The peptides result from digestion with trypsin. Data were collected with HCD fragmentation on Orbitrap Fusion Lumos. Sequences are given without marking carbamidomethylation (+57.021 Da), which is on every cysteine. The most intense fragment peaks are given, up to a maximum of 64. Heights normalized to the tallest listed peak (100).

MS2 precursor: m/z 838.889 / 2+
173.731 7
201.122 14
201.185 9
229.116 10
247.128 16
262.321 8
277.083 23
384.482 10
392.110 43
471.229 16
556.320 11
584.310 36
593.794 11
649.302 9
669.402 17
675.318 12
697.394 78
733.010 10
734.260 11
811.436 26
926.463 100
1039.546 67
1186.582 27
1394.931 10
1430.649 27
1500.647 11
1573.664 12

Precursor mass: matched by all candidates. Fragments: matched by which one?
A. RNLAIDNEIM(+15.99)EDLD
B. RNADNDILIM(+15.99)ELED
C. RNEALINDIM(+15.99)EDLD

Candidate C. Matched b and y ions stand at 6 for A, 0 for B and 10 for C.

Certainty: near certain
Matched peaks: y2-H2O = 229.116, y2 = 247.128, internal M(+15.99)E = 277.083, internal M(+15.99)ED = 392.110, b4 = 471.229, a5 = 556.320, b5 = 584.310, b10++ = 593.794, a6 = 669.402, b6 = 697.394, b7 = 811.436, b8 = 926.463, b9 = 1039.546, b10 = 1186.582, b12 = 1430.649